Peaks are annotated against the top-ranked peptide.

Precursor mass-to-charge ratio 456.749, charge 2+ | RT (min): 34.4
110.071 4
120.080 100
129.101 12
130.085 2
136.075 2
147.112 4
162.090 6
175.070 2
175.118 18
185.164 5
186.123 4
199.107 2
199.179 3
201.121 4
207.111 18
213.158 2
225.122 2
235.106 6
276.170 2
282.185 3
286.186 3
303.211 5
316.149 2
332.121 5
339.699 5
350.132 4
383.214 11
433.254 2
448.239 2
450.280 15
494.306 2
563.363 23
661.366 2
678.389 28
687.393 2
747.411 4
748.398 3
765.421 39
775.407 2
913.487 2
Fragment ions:
175.118	y(1) +R
303.211	y(2) +K
450.280	y(3) +F
563.363	y(4) +L
282.185	y(4)++
678.389	y(5) +D
339.699	y(5)++
765.421	y(6) +S
383.214	y(6)++
235.106	b(2) +FS
350.132	b(3) +D
286.186	y(2)-NH3
433.254	y(3)-NH3
661.366	y(5)-NH3
747.411	y(6)-H2O
748.398	y(6)-NH3
332.121	b(3)-H2O
207.111	a(2)
448.239	parent-NH3++
276.170	internal FK
316.149	internal SDL
120.080	imm(F)
Candidates:
- FSDLFKR (prob. 99%)
Mods: none
Chemical formula: C43H65N11O11
Bonds covered: 6 of 6
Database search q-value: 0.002
Neutral mass: 911.483 Da
Termini: one end was not made by the enzyme
Order not shown by the fragments: none

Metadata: Organism: Homo sapiens. Sample details: strain: A549; material: cell lysate immunoprecipitate; extract: anti-FLAG immunoprecipitation. Proteolysis: trypsin. Data were collected with HCD fragmentation on Orbitrap Exploris 480.